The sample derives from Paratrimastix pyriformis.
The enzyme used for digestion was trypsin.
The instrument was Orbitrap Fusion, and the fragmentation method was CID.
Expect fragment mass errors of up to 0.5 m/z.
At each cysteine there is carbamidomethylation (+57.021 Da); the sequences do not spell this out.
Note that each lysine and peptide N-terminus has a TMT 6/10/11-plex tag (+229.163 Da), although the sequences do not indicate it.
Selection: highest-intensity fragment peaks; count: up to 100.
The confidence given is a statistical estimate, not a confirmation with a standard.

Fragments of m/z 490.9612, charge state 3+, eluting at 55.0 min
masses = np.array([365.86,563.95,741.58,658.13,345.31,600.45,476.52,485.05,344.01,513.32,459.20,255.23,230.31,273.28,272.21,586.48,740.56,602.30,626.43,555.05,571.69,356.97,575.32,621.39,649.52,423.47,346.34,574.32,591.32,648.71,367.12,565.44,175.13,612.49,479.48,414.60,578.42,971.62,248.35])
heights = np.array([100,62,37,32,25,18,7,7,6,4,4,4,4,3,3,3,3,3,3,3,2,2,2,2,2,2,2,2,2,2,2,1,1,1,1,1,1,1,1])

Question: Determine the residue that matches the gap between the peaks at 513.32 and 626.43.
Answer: The spacing comes out at 113.11. That corresponds to leucine or isoleucine (L/I), residue mass 113.08.

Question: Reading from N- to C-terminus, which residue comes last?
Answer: Arginine, i.e. R.

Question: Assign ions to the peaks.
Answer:
- y1, 175.13
- y2-NH3, 255.23
- y2, 272.21
- y7³⁺, 344.01
- b1, 345.31
- y4-H2O²⁺, 356.97
- y4²⁺, 365.86
- prec-H2O³⁺, 485.05
- b3, 513.32
- y8-H2O²⁺, 555.05
- y8²⁺, 563.95
- b7²⁺, 600.45
- b4, 626.43
- b5, 741.58

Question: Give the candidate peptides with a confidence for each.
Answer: DPAIDTKPR
Confidence: 99%

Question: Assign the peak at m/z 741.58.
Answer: m/z 741.58 is identified as b5, representing the first 5 residues (DPAID), charge 1+.

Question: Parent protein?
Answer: Ankyrin repeat protein (PAPYR_10338, A0ABQ8U654), residues 1224 to 1232.